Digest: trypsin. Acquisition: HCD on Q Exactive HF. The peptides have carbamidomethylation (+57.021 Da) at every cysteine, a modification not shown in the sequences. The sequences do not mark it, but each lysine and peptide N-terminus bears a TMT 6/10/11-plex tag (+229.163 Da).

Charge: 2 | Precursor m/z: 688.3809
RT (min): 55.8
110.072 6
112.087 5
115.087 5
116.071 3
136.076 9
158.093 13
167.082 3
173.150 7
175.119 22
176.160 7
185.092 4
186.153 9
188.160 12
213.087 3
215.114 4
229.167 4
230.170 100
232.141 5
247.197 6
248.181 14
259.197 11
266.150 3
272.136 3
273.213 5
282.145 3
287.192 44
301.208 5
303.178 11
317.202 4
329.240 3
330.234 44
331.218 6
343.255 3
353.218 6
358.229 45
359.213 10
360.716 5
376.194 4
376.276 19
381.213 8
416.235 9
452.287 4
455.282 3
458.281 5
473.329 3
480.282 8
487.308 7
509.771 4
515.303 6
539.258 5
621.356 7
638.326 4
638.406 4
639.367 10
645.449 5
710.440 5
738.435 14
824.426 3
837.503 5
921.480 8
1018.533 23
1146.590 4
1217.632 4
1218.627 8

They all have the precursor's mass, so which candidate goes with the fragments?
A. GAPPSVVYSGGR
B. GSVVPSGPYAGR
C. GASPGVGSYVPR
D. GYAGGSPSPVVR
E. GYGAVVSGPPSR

Chosen: A (GAPPSVVYSGGR). Matched b and y ions stand at 15 for A, 4 for B, 5 for C, 2 for D and 2 for E.

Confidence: firm
Peak identities: {"imm(R-NH3)": 112.087, "imm(Y)": 136.076, "y1-NH3": 158.093, "int. PS-H2O": 167.082, "y1": 175.119, "int. PS": 185.092, "y2-NH3": 215.114, "cleaved tag": 230.170, "y2": 232.141, "a1": 259.197, "int. APP": 266.150, "y3-NH3": 272.136, "int. PPS": 282.145, "b1": 287.192, "a2": 330.234, "b2": 358.229, "y4": 376.194, "int. PPSV": 381.213, "b3": 455.282, "int. PPSVV": 480.282, "y10(2+)": 509.771, "y5": 539.258, "b5-H2O": 621.356, "y6": 638.326, "b5": 639.367, "a6": 710.440, "b6": 738.435, "y8": 824.426, "b7": 837.503, "y9": 921.480, "y10": 1018.533}